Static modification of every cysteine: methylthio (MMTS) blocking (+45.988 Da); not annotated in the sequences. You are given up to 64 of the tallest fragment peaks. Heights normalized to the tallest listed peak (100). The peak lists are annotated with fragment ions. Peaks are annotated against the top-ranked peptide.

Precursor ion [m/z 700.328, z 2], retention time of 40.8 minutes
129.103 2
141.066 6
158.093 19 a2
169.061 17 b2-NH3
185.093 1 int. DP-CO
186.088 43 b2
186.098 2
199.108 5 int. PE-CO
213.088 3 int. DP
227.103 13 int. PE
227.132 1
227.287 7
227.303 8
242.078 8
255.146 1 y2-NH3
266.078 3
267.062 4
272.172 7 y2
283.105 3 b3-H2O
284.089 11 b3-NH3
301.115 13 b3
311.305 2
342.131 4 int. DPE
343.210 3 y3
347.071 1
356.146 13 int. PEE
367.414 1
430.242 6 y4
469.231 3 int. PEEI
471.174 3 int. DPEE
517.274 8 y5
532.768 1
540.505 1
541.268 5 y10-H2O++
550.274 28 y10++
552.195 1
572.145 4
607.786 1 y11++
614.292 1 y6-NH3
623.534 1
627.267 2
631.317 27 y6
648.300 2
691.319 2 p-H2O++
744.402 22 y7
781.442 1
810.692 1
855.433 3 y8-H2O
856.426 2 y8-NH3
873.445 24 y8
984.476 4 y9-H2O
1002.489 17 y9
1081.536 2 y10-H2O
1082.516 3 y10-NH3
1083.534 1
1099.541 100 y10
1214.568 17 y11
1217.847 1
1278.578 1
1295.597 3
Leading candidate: NADPEEINSSAPR (almost certain)
Elemental formula: C56H90N18O24 | Calculated mass: 1398.6375 Da

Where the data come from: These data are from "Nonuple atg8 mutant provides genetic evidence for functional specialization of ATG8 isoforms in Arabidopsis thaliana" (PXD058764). The sample under study is from Arabidopsis thaliana. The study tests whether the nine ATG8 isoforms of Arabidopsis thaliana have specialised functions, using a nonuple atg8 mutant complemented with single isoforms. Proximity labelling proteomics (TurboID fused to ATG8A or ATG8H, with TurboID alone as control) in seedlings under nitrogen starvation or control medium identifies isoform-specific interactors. enzyme=trypsin. Instrument: Orbitrap Exploris 480, HCD.